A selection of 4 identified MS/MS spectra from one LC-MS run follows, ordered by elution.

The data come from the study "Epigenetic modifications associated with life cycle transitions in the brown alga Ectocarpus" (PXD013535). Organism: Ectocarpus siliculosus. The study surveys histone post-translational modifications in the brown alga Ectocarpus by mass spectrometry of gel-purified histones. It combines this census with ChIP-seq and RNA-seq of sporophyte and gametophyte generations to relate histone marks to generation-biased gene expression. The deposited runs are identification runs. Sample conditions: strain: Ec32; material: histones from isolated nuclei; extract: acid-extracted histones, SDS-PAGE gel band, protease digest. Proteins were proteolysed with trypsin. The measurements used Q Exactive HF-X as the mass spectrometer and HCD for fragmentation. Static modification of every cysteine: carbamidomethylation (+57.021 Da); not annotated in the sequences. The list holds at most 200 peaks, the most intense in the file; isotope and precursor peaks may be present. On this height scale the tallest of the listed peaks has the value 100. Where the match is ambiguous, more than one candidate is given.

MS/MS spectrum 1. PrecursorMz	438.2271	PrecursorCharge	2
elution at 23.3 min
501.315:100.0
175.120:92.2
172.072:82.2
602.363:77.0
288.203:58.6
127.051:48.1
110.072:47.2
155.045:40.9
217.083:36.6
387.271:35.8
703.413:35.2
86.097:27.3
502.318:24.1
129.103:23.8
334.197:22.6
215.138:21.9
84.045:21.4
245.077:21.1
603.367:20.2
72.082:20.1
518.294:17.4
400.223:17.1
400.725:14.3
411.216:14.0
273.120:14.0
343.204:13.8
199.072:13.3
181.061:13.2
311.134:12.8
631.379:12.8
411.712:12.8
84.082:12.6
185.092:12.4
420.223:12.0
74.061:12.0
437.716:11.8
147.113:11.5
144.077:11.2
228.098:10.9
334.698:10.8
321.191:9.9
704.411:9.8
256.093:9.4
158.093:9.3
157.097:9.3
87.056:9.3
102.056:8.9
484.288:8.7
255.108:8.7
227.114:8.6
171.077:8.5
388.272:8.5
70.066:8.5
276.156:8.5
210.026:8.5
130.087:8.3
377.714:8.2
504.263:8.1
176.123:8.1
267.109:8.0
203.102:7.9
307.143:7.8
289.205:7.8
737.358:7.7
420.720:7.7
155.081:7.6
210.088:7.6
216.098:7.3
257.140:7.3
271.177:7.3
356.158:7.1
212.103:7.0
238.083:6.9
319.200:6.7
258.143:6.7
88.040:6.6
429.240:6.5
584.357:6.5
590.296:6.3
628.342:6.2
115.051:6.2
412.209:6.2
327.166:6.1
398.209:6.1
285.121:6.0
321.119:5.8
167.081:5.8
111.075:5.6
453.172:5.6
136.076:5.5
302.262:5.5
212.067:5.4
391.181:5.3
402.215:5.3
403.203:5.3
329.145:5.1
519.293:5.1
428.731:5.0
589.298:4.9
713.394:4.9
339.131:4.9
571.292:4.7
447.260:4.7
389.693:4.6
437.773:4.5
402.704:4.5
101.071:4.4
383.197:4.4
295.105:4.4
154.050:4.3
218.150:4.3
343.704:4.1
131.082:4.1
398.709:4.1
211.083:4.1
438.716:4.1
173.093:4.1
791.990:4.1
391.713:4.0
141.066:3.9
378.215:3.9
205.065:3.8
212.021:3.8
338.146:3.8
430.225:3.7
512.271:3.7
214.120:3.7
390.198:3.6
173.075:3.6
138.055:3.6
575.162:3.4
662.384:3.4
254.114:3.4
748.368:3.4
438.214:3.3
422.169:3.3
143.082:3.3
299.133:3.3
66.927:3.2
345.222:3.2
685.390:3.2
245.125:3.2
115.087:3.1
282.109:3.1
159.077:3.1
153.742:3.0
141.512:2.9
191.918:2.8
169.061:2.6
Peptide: DELAQTAK
Est. probability: 90%
Next best: none found
Explained intensity: 14% | Backbone bonds with an ion: 6 of 7 | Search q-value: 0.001 | Taxon: Ectocarpus siliculosus
Peaks accounted for:
immonium T	74.061
immonium E-H2O	84.045
immonium K-NH3	84.082
immonium L/I	86.097
a1	88.040
immonium Q	101.071
immonium E	102.056
y1-H2O	129.103
y1-NH3	130.087
y1	147.113
a2	217.083
y2	218.150
b2	245.077
y3	319.200
y4	447.260
y5	518.294
y5 iso1	519.293
y6	631.379

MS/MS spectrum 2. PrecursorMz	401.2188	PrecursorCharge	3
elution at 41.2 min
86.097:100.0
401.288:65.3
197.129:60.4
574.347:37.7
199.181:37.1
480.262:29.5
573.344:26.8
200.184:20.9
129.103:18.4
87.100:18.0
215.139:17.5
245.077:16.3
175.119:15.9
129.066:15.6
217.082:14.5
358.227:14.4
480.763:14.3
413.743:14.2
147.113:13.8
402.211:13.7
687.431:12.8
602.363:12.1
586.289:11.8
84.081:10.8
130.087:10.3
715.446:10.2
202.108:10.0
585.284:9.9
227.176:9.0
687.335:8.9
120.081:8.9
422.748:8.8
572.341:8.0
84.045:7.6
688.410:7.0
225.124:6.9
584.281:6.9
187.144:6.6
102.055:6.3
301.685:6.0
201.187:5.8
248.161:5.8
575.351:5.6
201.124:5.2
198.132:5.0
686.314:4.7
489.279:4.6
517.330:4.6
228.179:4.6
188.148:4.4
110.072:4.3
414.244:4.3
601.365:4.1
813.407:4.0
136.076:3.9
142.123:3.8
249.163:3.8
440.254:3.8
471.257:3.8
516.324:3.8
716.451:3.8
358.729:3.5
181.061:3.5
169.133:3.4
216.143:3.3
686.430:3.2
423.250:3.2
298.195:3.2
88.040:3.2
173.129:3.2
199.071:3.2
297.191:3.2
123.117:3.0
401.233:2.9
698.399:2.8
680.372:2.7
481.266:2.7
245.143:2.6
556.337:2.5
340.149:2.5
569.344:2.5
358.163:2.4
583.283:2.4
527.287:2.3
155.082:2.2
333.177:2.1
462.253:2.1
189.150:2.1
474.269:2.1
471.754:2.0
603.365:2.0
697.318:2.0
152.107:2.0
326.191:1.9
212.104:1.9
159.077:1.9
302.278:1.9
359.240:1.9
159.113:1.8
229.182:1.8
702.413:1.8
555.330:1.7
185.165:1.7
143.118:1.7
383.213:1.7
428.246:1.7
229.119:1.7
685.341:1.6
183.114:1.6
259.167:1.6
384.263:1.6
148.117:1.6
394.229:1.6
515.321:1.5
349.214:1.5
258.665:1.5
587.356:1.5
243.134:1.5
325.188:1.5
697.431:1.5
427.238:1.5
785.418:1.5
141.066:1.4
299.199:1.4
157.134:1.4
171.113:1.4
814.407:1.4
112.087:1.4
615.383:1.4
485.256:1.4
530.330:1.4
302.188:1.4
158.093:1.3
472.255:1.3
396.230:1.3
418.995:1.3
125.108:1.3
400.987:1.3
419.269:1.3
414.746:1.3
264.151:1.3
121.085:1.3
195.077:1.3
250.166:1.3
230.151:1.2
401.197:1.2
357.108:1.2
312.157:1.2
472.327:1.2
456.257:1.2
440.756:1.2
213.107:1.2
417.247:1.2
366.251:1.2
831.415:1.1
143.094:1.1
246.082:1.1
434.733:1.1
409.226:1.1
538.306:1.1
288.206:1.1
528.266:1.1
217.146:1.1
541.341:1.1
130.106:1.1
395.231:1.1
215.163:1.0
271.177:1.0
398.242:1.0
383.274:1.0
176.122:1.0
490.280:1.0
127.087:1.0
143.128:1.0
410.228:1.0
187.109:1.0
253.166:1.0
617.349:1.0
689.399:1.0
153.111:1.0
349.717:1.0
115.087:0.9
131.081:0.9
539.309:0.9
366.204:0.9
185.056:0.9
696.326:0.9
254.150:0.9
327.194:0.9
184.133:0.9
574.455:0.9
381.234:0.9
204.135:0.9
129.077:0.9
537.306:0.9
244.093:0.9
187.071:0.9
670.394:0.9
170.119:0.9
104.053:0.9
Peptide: EIDELIRGEK
Est. probability: 99%
Next best: none found
Explained intensity: 36% | Backbone bonds with an ion: 7 of 9 | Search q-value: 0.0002 | Taxon: Ectocarpus siliculosus
Peaks accounted for:
immonium E-H2O	84.045
immonium K-NH3	84.081
immonium L/I	86.097
immonium L/I iso1	87.100
immonium D	88.040
a1	102.055
immonium R-NH3	112.087
y1-H2O	129.103
y1-NH3	130.087
y1-H2O iso1	130.106
y1	147.113
y1 iso1	148.117
a2	215.139
a2 iso1	216.143
a2 iso2	217.146
b2-H2O	225.124
b2	243.134
y4 2+	245.143
y5 2+	301.685
y5 2+ iso1	302.188
y3	333.177
b3-H2O	340.149
b3	358.163
y6 2+	358.227
y6 2+ iso1	358.729
int(LIR)	383.274
y7-H2O 2+	413.743
y7-H2O 2+ iso1	414.244
y7-H2O 2+ iso2	414.746
y7 2+	422.748
y7 2+ iso1	423.250
int(IRGE)	456.257
y8-H2O 2+	471.257
y8 2+	480.262
y8 2+ iso1	480.763
y8 2+ iso2	481.266
y4	489.279
y4 iso1	490.280
y5	602.363
y5 iso1	603.365
y6-H2O	697.431
y6	715.446
y6 iso1	716.451

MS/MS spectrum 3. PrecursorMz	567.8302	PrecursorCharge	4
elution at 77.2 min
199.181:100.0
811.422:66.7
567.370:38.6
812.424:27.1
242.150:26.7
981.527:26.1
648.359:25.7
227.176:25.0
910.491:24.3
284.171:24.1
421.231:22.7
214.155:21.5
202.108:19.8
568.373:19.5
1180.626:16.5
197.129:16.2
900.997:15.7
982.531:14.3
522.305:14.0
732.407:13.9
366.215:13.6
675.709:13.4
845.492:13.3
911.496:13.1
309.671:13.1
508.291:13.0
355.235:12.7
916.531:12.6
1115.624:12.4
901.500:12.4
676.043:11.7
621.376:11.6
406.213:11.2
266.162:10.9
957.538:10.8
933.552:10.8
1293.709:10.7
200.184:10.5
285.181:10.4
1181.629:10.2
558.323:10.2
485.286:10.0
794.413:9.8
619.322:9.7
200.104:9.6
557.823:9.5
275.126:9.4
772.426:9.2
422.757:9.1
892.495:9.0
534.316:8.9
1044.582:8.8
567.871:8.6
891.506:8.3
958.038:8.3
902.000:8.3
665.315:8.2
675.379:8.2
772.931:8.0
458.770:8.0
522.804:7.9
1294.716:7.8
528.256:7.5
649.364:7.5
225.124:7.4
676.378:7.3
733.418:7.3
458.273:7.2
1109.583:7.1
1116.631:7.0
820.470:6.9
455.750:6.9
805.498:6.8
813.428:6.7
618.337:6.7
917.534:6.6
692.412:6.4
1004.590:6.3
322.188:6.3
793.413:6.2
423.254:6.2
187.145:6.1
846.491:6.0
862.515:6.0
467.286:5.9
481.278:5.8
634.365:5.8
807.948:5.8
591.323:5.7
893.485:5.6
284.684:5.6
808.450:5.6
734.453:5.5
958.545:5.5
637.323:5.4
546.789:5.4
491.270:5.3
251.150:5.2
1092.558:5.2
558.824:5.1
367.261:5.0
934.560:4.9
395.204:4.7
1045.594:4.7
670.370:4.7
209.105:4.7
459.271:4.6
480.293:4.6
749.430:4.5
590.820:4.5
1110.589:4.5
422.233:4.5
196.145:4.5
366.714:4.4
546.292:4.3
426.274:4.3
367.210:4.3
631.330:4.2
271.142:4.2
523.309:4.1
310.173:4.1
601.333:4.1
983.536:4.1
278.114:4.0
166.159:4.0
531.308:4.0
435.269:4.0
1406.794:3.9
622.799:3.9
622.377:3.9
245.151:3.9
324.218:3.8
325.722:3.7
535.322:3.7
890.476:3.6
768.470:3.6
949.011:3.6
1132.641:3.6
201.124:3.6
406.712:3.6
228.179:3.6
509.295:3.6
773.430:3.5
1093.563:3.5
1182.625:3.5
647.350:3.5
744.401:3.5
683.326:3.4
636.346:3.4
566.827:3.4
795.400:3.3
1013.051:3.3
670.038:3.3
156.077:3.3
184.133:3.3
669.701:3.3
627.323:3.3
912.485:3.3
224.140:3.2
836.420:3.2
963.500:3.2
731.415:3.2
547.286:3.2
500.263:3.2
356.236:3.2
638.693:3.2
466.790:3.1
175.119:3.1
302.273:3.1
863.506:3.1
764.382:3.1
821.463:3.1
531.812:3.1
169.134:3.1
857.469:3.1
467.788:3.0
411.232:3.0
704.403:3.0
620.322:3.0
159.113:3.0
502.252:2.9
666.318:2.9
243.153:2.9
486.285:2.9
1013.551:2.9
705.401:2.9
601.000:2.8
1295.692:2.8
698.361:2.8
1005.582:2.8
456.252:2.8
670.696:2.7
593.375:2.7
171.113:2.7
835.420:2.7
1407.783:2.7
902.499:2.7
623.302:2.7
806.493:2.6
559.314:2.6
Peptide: IIQLSVAHLLAQAVYNIHHK
Est. probability: 99%
Next best: none found
Explained intensity: 54% | Backbone bonds with an ion: 16 of 19 | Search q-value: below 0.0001 | Taxon: Ectocarpus siliculosus
Peaks accounted for:
int(VA)	171.113
a2	199.181
int(AQ)	200.104
a2 iso1	200.184
int(LS)	201.124
int(AH)	209.105
int(IQ-CO)	214.155
b2	227.176
b2 iso1	228.179
int(IQ)	242.150
int(IQ) iso1	243.153
int(HL)	251.150
y2-H2O	266.162
y6 3+	271.142
int(HH)	275.126
int(YN)	278.114
y2	284.171
int(AHL)	322.188
b3	355.235
b3 iso1	356.236
int(SVAH)	395.204
y6 2+	406.213
y6 2+ iso1	406.712
y3	421.231
y3 iso1	422.233
b8-H2O 2+	422.757
b8-H2O 2+ iso1	423.254
int(LLAQ)	426.274
int(AHLL)	435.269
y7 2+	455.750
y7 2+ iso1	456.252
y8 2+	491.270
int(NIHH)	502.252
int(YNIH)	528.256
y4	534.316
y4 iso1	535.322
y9-NH3 2+	546.789
y9-NH3 2+ iso1	547.286
y10 2+	590.820
y10 2+ iso1	591.323
y16 3+	601.000
y16 3+ iso1	601.333
y5-NH3	631.330
y17 3+	638.693
y5	648.359
y5 iso1	649.364
y13 2+	772.426
y13 2+ iso1	772.931
y13 2+ iso2	773.430
y14 2+	807.948
y14 2+ iso1	808.450
y6	811.422
y6 iso1	812.424
y6 iso2	813.428
b8-NH3	845.492
b8-NH3 iso1	846.491
b8	862.515
y16 2+	900.997
y16 2+ iso1	901.500
y16 2+ iso2	902.000
y16 2+ iso3	902.499
y7	910.491
y7 iso1	911.496
y17 2+	957.538
y17 2+ iso1	958.038
y17 2+ iso2	958.545
y8	981.527
y8 iso1	982.531
y8 iso2	983.536
y18-NH3 2+	1013.051
y18-NH3 2+ iso1	1013.551
y9-NH3	1092.558
y9-NH3 iso1	1093.563
y9	1109.583
y9 iso1	1110.589
y10	1180.626
y10 iso1	1181.629
y10 iso2	1182.625
y11	1293.709
y11 iso1	1294.716
y12	1406.794

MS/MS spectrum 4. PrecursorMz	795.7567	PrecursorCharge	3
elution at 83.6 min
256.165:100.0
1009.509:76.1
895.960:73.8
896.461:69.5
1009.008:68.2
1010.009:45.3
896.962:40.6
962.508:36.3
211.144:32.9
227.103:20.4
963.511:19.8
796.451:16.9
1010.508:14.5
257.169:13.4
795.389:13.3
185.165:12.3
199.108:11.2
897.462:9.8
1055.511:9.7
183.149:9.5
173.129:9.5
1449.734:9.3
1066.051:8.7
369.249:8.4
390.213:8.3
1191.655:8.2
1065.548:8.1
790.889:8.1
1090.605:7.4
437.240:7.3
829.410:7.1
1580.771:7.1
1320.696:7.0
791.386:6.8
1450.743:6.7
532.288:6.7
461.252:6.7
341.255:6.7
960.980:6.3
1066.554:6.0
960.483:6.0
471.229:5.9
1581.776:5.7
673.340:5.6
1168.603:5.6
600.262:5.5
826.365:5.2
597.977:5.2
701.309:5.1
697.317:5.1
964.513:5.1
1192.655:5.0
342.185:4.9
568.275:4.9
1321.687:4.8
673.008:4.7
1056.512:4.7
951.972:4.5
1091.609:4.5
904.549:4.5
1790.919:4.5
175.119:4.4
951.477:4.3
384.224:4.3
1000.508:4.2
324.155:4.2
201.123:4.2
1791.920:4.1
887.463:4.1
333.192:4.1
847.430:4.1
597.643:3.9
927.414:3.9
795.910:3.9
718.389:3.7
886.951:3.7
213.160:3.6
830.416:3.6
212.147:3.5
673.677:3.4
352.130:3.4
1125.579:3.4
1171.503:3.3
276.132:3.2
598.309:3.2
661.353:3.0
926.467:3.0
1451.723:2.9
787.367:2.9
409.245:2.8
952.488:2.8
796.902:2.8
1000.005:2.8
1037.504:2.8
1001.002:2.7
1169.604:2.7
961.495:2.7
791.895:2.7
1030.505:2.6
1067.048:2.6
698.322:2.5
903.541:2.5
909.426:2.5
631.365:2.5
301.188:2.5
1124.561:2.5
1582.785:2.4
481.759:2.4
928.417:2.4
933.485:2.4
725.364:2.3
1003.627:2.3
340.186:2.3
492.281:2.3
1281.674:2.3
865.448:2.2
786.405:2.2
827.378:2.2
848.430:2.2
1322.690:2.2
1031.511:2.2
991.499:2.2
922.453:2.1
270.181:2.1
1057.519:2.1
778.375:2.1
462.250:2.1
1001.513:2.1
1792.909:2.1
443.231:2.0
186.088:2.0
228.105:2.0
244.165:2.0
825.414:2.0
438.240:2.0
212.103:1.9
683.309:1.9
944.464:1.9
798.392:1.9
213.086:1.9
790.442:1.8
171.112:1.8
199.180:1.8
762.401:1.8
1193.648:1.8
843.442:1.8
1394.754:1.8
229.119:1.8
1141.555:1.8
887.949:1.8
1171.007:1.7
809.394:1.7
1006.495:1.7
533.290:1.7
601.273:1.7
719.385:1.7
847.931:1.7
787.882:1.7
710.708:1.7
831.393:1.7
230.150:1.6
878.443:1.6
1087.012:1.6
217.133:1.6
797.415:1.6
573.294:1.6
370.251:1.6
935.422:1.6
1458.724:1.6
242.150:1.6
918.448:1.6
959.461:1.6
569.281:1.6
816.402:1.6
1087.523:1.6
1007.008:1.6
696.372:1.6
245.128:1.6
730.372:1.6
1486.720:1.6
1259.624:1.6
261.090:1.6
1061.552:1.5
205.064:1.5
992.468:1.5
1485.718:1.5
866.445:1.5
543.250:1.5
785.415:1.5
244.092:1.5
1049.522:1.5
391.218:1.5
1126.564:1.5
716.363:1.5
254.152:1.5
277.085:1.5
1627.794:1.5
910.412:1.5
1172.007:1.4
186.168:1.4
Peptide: GVVIPEPLMEETKPFSVAAGWK
Est. probability: 99%
Next best: none found
Explained intensity: 72% | Backbone bonds with an ion: 17 of 21 | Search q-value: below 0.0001 | Taxon: Ectocarpus siliculosus
Peaks accounted for:
int(VA)	171.112
int(IP-CO)	183.149
int(VI-CO)	185.165
int(VI-CO) iso1	186.168
int(PE-CO)	199.108
int(IP)	211.144
int(IP) iso1	212.147
int(VI)	213.160
int(PF-CO)	217.133
int(PE)	227.103
int(PE) iso1	228.105
int(TK)	230.150
int(VAA)	242.150
int(PF)	245.128
b3	256.165
b3 iso1	257.169
int(ME)	261.090
int(PEP)	324.155
y2	333.192
int(IPE)	340.186
a4	341.255
int(PLM)	342.185
b4	369.249
b4 iso1	370.251
y3	390.213
y3 iso1	391.218
int(IPEP)	437.240
int(IPEP) iso1	438.240
y4	461.252
int(EPLM)	471.229
y9 2+	481.759
y5	532.288
y5 iso1	533.290
int(PEPLM)	568.275
int(PEPLM) iso1	569.281
int(PEPLME)	697.317
int(PEPLME) iso1	698.322
y13-H2O 2+	716.363
y7	718.389
y13 2+	725.364
y14 2+	790.889
y14 2+ iso1	791.386
y15 2+	847.430
y15 2+ iso1	847.931
y15 2+ iso2	848.430
y8	865.448
y8 iso1	866.445
y16-H2O 2+	886.951
y16 2+	895.960
y16 2+ iso1	896.461
y16 2+ iso2	896.962
y16 2+ iso3	897.462
y17-H2O 2+	951.477
y17-H2O 2+ iso1	951.972
y17 2+	960.483
y17 2+ iso1	960.980
y9	962.508
y9 iso1	963.511
y9 iso2	964.513
y18-H2O 2+	1000.005
y18-H2O 2+ iso1	1000.508
y18-H2O 2+ iso2	1001.002
y18-H2O 2+ iso3	1001.513
y18 2+	1009.008
y18 2+ iso1	1009.509
y18 2+ iso2	1010.009
y18 2+ iso3	1010.508
y10	1090.605
y10 iso1	1091.609
y11	1191.655
y11 iso1	1192.655
y12	1320.696
y13	1449.734
y13 iso1	1450.743
y14	1580.771
y14 iso1	1581.776
y14 iso2	1582.785
y16	1790.919
y16 iso1	1791.920
y16 iso2	1792.909